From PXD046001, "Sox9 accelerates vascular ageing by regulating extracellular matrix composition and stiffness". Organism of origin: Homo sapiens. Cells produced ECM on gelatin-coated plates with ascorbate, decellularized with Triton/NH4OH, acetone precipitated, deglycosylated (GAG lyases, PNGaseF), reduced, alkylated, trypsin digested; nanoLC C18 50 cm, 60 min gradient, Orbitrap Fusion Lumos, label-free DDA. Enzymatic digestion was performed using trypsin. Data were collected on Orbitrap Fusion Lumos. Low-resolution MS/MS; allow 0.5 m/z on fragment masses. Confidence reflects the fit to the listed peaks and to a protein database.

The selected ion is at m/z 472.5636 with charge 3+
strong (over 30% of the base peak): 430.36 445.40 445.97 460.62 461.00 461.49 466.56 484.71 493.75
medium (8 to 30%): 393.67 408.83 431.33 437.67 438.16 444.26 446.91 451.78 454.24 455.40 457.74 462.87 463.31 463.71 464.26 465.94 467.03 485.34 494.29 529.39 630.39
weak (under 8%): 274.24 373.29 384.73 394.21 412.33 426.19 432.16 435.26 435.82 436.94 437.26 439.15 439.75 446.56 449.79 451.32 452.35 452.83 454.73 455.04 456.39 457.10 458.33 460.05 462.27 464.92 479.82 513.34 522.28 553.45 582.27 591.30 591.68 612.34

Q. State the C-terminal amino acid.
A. R = arginine.

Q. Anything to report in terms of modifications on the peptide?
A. Yes - oxidation on M3 and oxidation on M6.

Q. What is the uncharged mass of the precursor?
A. 1414.669 Da. Working: subtract the proton mass 1.00728 from the m/z, then multiply by 3.

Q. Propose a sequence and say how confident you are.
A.
  RYM(+15.99)DGM(+15.99)TVGVVR: 99%

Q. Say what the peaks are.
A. {"y2": 274.24, "y3": 373.29, "b6++": 393.67, "y4": 430.36, "y4 iso1": 431.33, "b7++": 444.26, "p-H2O+++": 466.56, "b8++": 493.75, "y5": 529.39, "b4": 582.27, "y6 or y11++": 630.39}

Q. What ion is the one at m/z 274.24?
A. What appears at m/z 274.24 is y2, namely the last 2 residues (VR), charge 1+.